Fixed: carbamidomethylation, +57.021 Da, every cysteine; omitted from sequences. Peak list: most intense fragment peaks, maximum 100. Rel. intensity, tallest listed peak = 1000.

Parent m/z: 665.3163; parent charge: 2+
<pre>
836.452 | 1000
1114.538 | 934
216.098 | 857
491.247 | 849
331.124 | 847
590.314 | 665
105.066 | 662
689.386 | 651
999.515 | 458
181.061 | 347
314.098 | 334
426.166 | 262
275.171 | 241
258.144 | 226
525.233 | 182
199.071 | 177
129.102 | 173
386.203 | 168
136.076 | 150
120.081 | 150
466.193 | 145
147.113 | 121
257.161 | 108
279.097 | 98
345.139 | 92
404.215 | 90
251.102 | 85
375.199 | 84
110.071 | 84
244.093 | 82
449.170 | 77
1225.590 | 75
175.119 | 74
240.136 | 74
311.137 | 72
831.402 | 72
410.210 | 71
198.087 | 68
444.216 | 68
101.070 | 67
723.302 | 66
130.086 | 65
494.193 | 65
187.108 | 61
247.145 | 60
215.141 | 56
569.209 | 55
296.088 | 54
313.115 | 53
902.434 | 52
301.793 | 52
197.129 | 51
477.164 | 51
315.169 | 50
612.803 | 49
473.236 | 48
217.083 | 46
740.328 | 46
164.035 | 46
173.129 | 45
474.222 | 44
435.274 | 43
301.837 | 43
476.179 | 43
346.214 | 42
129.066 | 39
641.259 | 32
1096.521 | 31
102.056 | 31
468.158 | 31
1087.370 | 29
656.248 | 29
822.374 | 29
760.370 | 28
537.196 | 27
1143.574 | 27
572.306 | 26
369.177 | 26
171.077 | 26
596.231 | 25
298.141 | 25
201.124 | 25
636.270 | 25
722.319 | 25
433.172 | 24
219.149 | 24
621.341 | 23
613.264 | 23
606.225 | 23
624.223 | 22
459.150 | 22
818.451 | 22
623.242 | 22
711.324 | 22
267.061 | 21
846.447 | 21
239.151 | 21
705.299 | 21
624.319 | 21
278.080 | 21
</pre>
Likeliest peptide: SQDYFVVSEQK 0.90
PTMs: none; Chemical formula: C59H88N14O21; Calculated monoisotopic mass: 1328.6248 Da; Protein's organism: Sordaria macrospora; Neutral mass: 1328.618 Da; Order not shown by the fragments: S1-Q2
Peak identities: y1 +K 147.113 | y2 +Q 275.171 | y3 +E 404.215 | y4 +S 491.247 | y5 +V 590.314 | y6 +V 689.386 | y7 +F 836.452 | y8 +Y 999.515 | y9 +D 1114.538 | b2 +SQ 216.098 | b3 +D 331.124 | b4 +Y 494.193 | b5 +F 641.259 | b6 +V 740.328 | y1-H2O 129.102 | y1-NH3 130.086 | y2-H2O 257.161 | y2-NH3 258.144 | y3-H2O 386.203 | y4-H2O 473.236 | y4-NH3 474.222 | y5-H2O 572.306 | y7-H2O 818.451 | y7-NH3^2 410.210 | y9-H2O 1096.521 | y10-NH3 1225.590 | y10-H2O^2 612.803 | b2-H2O 198.087 | b2-NH3 199.071 | b3-H2O 313.115 | b3-NH3 314.098 | b4-H2O 476.179 | b4-NH3 477.164 | b5-H2O 623.242 | b5-NH3 624.223 | b6-H2O 722.319 | b6-NH3 723.302 | b7-NH3 822.374 | a4 466.193 | a5 613.264 | internal-VS 187.108 | internal-SE 217.083 | internal-FV-CO 219.149 | internal-QD 244.093 | internal-FV 247.145 | internal-DY-CO 251.102 | internal-DY 279.097 | internal-YF 311.137 | internal-SEQ 345.139 | internal-FVV 346.214 | internal-DYF 426.166 | internal-DYFV 525.233 | Q immonium 101.070 | E immonium 102.056 | F immonium 120.081 | Y immonium 136.076

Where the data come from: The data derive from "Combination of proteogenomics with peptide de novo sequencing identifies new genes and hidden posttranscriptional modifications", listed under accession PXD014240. This sample is of Sordaria macrospora origin. Conditions of this sample: strain: R19027 (wild type); genotype: wild type; genome: PRJNA391581; material: mycelium; time: 7 days; medium: BMM liquid medium; method: trypsin digestion, pH 8. Proteins were subjected to digestion with trypsin.